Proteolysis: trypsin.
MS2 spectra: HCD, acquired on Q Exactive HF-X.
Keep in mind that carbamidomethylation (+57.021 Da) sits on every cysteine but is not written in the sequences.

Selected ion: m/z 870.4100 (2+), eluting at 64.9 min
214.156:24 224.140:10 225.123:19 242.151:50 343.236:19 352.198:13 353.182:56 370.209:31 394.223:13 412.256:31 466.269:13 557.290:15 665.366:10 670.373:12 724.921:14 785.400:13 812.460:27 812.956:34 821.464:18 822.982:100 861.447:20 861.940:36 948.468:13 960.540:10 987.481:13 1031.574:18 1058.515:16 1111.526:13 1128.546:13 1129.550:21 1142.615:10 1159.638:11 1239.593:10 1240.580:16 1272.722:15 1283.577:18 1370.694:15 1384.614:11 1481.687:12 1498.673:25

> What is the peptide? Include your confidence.
IQNTGDYYDLYGGEK(+4), 0.99

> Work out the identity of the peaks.
| m/z | ion |
|---|---|
| 242.15 | b2 |
| 1498.67 | y13 |
| 214.16 | a2 |
| 225.12 | b2-NH3 |
| 1283.58 | y11 |
| 557.29 | y5 |
| 785.40 | y7 |
| 1111.53 | y9 |
| 948.47 | y8 |
| 394.22 | y4 |
| 670.37 | y6 |
| 1384.61 | y12 |
| 224.14 | b2-H2O |